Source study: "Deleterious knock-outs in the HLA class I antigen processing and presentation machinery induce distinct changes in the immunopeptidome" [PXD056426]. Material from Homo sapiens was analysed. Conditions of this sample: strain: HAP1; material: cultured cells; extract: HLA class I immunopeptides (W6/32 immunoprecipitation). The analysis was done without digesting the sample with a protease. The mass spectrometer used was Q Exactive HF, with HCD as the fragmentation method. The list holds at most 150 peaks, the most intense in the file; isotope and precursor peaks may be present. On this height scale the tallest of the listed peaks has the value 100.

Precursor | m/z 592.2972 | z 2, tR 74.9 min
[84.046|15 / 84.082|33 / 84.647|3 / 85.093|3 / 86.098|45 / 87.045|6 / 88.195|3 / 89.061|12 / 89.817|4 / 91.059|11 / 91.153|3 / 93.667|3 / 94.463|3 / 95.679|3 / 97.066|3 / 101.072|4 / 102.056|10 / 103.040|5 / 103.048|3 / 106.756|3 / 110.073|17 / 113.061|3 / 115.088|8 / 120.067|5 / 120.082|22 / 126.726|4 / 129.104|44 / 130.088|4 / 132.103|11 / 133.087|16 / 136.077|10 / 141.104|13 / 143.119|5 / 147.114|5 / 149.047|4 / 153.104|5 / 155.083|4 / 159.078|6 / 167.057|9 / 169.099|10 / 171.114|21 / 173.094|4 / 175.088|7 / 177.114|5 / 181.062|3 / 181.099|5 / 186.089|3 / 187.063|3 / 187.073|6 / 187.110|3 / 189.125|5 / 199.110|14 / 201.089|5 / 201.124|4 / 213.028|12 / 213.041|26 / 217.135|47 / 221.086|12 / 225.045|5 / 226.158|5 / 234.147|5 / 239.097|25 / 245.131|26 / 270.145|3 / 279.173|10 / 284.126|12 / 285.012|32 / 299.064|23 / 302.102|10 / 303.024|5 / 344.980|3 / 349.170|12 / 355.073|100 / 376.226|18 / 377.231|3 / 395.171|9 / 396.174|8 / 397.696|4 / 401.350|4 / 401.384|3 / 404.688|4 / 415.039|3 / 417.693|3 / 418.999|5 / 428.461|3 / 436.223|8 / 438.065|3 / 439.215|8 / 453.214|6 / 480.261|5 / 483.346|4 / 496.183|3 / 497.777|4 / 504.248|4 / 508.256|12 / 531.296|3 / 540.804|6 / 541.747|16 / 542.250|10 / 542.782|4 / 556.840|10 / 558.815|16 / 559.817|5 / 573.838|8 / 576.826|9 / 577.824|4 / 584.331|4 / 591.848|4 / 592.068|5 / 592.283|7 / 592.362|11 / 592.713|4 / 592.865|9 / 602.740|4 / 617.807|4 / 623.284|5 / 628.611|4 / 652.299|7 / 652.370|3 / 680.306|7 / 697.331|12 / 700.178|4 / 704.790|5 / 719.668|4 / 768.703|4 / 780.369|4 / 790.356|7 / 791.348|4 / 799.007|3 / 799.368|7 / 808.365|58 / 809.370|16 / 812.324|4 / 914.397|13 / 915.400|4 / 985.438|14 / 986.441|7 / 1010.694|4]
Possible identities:
1. AEGHLDGQPFL | 0.99
Formula: C53H78N14O17
Monoisotopic mass: 1182.5669 Da
Error: +10.9 ppm
Backbone bonds with an ion: 8 of 10
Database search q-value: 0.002
Species: Homo sapiens
Precursor neutral mass: 1182.580 Da
Stretches of unproven order: A1-E2, G3-H4
Marked peaks: 84.05 is immonium E-H2O; 86.10 is immonium L/I; 101.07 is immonium Q; 102.06 is immonium E; 110.07 is immonium H; 120.08 is immonium F; 132.10 is y1; 173.09 is a2; 201.09 is b2; 279.17 is y2; 376.23 is y3; 377.23 is y3 iso1; 395.17 is b4; 404.69 is b8 2+; 453.21 is b9 2+; 480.26 is a5; 508.26 is b5; 623.28 is b6; 680.31 is b7; 780.37 is a8; 790.36 is b8-H2O; 791.35 is b8-H2O iso1; 808.37 is b8; 809.37 is b8 iso1